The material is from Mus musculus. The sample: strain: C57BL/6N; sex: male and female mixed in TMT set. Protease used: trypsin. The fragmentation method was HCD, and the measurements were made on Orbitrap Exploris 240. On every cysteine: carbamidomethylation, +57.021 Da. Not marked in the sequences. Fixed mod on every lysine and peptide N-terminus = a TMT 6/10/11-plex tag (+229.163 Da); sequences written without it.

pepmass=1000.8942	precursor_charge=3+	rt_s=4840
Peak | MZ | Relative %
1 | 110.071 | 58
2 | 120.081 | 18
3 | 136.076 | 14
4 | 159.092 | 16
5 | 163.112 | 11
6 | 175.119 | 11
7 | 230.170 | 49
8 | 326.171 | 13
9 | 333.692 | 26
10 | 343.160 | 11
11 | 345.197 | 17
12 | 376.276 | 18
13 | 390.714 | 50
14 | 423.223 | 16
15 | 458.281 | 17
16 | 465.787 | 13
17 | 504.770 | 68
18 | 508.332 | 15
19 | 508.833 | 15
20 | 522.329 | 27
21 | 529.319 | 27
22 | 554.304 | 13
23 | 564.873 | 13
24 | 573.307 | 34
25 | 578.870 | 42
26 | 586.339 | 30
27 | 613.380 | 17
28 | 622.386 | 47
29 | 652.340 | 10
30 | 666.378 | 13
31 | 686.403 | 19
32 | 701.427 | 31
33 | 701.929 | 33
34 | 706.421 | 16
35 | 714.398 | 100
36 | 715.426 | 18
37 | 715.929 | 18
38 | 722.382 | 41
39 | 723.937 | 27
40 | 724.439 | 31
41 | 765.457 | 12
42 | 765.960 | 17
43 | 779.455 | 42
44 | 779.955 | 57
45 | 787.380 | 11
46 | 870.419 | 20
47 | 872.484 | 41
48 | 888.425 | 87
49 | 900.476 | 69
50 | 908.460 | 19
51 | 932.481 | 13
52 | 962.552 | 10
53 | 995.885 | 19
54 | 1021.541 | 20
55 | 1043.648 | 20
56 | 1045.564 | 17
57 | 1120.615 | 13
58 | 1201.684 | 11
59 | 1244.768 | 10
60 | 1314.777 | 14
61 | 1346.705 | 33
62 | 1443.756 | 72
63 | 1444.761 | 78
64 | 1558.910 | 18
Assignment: DIDKIISWQPPEVIQQYLSGGR (very strong, 99%)
Calculated mass: 2999.6486 Da
Share of listed intensity explained: 44%
Backbone bonds with an ion: 15 of 21
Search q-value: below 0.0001
From protein: SEC14-like protein 2 (Sec14l2, Q99J08)
Protein's organism: Mus musculus
Observed mass: 2999.661 Da
Stretches of unproven order: P11-E12, Y17-G21
Peak identities: y1 +R at 175.119; y6 at 652.340; y8 +QQ at 908.460; y9 +I at 1021.541; y10 +V at 1120.615; y12 +PE at 1346.705; y13 +P at 1443.756; y13^2 at 722.382; b1 +D at 345.197; b2 +I at 458.281; b3 +D at 573.307; b4^2 +K at 465.787; b5 +I at 1043.648; b5^2 at 522.329; b6^2 +I at 578.870; b7^2 +S at 622.386; b8^2 +W at 715.426; b9^2 +Q at 779.455; b7-H2O^2 at 613.380; b8-H2O^2 at 706.421; internal PEV at 326.171; internal PPEV at 423.223; immonium Y at 136.076; immonium W at 159.092; tag ion at 230.170; b8^2 M+1 at 715.929; b9^2 M+1 at 779.955; y13 M+1 at 1444.761